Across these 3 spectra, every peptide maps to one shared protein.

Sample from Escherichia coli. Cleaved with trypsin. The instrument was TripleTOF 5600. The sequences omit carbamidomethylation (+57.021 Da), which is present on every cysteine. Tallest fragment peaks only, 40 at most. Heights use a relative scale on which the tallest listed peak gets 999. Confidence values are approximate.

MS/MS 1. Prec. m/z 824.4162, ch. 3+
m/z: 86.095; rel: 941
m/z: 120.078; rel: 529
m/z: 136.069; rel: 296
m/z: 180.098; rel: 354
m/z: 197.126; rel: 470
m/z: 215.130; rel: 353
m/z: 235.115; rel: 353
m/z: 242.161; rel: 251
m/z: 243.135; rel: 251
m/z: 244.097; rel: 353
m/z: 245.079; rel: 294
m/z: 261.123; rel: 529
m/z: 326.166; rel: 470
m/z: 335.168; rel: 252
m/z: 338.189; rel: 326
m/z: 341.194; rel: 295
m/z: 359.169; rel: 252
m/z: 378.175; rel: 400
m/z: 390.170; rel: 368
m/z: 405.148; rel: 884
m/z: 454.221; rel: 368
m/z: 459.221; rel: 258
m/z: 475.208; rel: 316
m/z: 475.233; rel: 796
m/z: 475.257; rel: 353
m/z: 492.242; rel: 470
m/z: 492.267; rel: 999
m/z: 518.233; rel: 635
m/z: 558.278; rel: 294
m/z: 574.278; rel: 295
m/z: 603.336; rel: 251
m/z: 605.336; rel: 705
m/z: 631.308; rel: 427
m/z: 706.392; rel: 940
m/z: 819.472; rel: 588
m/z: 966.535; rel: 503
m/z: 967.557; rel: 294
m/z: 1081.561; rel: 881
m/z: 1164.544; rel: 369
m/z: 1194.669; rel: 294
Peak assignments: {"L/I immonium": 86.095, "F immonium": 120.078, "b2-CH4SO": 197.126, "internal EL": 243.135, "internal DE": 245.079, "b2": 261.123, "y3-NH3": 378.175, "b3": 390.170, "y4-NH3": 475.233, "y8-NH3^2": 475.257, "b4": 518.233, "y5": 605.336, "b5": 631.308, "y6": 706.392, "y7": 819.472, "y8": 966.535, "y9": 1081.561, "y10": 1194.669}
Likeliest peptide: LM(+15.99)EQITTSDELIDFLTLPGYR (99%)

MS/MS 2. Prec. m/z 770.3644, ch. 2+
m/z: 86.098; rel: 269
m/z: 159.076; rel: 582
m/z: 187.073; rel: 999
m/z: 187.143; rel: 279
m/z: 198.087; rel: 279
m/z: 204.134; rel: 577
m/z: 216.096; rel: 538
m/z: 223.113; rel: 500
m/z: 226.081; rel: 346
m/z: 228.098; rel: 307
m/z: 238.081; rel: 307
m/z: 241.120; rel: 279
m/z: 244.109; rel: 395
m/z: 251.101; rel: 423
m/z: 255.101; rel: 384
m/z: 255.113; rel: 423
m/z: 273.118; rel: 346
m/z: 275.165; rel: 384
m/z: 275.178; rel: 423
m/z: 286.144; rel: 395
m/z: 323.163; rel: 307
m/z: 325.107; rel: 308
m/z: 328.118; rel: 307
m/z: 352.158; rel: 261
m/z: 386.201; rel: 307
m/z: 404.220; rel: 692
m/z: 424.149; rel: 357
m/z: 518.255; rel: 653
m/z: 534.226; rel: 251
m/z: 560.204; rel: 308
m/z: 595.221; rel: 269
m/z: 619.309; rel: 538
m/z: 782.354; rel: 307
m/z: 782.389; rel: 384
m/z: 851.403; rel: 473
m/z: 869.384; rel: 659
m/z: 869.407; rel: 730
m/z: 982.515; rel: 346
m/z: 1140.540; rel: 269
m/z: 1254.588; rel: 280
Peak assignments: {"L/I immonium": 86.098, "a2": 159.076, "b2": 187.073, "y2": 204.134, "b3": 286.144, "y4-H2O": 386.201, "y4": 404.220, "y5": 518.255, "y6": 619.309, "y7": 782.354, "y8-H2O": 851.403, "y8": 869.407, "y11": 1140.540, "y12": 1254.588}
Likeliest peptide: DAVNGTISYTNEAGK (99%)

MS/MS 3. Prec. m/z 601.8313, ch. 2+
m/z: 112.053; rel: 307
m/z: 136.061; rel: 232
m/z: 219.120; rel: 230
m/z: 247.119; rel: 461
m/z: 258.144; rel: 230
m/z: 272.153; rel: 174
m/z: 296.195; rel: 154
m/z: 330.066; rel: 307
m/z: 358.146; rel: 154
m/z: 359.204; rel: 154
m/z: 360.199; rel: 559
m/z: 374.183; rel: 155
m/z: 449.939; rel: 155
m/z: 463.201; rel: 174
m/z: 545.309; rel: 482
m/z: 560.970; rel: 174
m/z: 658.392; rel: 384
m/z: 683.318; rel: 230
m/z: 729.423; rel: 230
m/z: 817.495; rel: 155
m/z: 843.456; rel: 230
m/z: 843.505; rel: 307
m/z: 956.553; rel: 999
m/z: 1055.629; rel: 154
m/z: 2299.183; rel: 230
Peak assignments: {"a2": 219.120, "b3": 360.199, "y5": 545.309, "y6": 658.392, "y7": 729.423, "b8": 843.456, "y9": 956.553, "y10": 1055.629}
Likeliest peptide: M(+15.99)VINALNANVK (99%)

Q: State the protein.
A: Malate synthase A (aceB, P08997).

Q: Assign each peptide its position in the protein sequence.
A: MVINALNANVK (102-112), DAVNGTISYTNEAGK (138-152), LMEQITTSDELIDFLTLPGYR (510-530).

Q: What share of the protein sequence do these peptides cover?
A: 47 of the 533 residues, or 9%.